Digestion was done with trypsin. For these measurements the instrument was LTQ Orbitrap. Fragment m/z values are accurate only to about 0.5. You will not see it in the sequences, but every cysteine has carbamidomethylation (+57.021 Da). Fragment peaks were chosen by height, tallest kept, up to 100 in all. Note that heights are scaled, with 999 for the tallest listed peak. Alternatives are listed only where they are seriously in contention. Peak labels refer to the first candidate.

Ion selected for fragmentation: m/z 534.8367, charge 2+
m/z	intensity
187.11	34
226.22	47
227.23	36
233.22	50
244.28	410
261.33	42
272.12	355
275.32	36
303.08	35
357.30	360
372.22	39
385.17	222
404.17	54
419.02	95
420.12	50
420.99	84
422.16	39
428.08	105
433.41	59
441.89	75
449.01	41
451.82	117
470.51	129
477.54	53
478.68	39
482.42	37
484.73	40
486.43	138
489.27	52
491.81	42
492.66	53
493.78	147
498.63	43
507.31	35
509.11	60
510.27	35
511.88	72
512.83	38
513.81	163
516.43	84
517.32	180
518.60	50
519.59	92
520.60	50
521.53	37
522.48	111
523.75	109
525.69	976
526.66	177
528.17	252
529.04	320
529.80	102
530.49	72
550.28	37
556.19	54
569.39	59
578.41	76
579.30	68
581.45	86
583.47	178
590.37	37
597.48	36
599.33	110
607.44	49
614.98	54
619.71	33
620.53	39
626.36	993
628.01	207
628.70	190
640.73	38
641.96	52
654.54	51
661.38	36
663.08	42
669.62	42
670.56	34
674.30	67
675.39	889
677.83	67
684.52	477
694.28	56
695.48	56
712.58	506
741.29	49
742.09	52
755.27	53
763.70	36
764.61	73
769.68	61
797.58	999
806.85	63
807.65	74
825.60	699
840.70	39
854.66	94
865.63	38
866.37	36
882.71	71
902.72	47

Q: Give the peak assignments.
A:
797.58  y7
525.69  precursor-18^2
825.60  b8
712.58  b7
684.52  y6
244.28  y2 or a3
357.30  y3
272.12  b3
385.17  b4
583.47  y5
486.43  b5
470.51  y4
599.33  b6
581.45  b6-18
226.22  y2-18

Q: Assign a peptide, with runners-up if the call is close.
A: {"DGVLTLIIPK": "99%"}

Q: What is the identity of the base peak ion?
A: At m/z 797.58: y7, corresponding to the last 7 residues (LTLIIPK), charge 1+.

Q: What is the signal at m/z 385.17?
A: Peak m/z 385.17 -> b4: the first 4 residues (DGVL), charge 1+.